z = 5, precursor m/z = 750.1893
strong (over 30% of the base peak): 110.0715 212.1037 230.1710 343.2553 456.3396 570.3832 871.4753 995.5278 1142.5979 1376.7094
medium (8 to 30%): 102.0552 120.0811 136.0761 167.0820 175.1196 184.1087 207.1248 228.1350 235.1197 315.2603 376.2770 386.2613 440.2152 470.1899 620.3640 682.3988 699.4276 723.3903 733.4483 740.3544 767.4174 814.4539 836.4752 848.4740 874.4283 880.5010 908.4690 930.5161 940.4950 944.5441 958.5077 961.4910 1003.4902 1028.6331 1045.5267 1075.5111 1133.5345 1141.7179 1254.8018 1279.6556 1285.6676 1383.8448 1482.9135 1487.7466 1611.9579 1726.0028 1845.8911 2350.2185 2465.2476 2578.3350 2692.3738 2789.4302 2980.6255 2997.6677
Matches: {"[TMT6plex]-ILNEDGSPNLDFK[TMT6plex]PEDQPHFDIK[TMT6plex]DEF": 0.99}
Calculated monoisotopic mass: 3745.9084 Da
Error: +0.5 ppm
Share of listed intensity explained: 73%
Backbone bonds with an ion: 18 of 25
Source protein: Neudesin (NENF, Q9UMX5)
Protein positions: 147-172
Taxon: Homo sapiens
Observed mass: 3745.910 Da
Fragment annotation: 102.0552 = E immonium | 110.0715 = H immonium | 120.0811 = F immonium | 184.1087 = internal PN-CO | 207.1248 = internal PH-CO | 212.1037 = internal PN | 228.1350 = internal LN | 230.1710 = tag ion | 235.1197 = internal PH | 315.2603 = a1 | 343.2553 = b1 | 440.2152 = internal PNLD | 456.3396 = b2 | 470.1899 = internal PEDQ | 570.3832 = b3 | 620.3640 = internal DFK[TMT6plex] | 682.3988 = b4-NH3 | 699.4276 = b4 | 733.4483 = internal LDFK[TMT6plex] | 767.4174 = y4 | 814.4539 = b5 | 871.4753 = b6 | 880.5010 = y5 | 930.5161 = a7 | 940.4950 = b7-H2O | 944.5441 = internal PNLDFK[TMT6plex] | 958.5077 = b7 | 995.5278 = y6 | 1142.5979 = y7 | 1279.6556 = y8 | 1376.7094 = y9 | 1487.7466 = y10-NH3 | 1845.8911 = y13 | 2350.2185 = y15 | 2465.2476 = y16 | 2578.3350 = y17 | 2692.3738 = y18 | 2789.4302 = y19

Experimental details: Species sampled: Homo sapiens. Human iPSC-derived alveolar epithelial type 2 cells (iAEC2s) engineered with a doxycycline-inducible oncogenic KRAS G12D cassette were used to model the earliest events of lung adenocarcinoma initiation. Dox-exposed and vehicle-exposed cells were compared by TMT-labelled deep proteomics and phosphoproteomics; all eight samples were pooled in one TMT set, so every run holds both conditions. Recorded for this sample: strain: iPSC line with NKX2-1 GFP and SFTPC tdTomato reporters; material: iPSC-derived alveolar epithelial type 2 cells; genotype: doxycycline-inducible KRAS G12D in AAVS1; extract: whole proteome; tmt mix: doxycycline vs vehicle. Enzymatic digestion was performed using trypsin. Which instrument? Q Exactive HF-X. The software merged each recognised isotope cluster into one peak at charge 1.